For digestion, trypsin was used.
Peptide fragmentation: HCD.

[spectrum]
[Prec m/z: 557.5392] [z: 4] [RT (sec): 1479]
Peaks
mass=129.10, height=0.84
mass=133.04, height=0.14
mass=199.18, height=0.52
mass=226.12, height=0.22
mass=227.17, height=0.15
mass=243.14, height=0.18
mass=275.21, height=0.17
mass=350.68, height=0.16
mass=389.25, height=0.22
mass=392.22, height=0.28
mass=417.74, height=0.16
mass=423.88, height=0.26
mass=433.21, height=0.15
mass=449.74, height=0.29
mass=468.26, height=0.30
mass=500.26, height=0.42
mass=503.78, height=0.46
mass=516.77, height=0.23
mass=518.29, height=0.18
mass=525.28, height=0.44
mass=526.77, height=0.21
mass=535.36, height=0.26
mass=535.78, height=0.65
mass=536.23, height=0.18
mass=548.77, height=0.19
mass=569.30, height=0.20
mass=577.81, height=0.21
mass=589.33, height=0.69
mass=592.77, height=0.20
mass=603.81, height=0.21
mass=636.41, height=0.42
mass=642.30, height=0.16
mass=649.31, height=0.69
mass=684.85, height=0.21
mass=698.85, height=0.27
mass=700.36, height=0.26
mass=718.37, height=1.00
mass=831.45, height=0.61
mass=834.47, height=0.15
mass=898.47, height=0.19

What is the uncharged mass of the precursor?
2226.128 Da. Working: subtract the proton mass 1.00728 from the m/z, then multiply by 4.

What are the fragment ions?
129.10: y1-18 | 133.04: immonium C(cam) | 199.18: a2 | 227.17: b2 | 243.14: NK internal | 275.21: y2 | 350.68: y6-18^2 | 389.25: y3 | 433.21: b11^3 | 518.29: y4 | 569.30: b10^2 | 589.33: y5 | 649.31: b11^2 | 698.85: b12^2 | 700.36: y6-18 | 718.37: y6 | 831.45: y7

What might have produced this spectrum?
  ILKSHGKDEEC(+57.02)VLEAENKK - 99%

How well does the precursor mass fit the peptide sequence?
The computed m/z is 557.5401; the error is therefore -1.7 ppm.

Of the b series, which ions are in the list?
b2, b10, b11 and b12.

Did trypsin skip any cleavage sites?
Cleavage was missed after K3, K7 and K18, for a total of 3.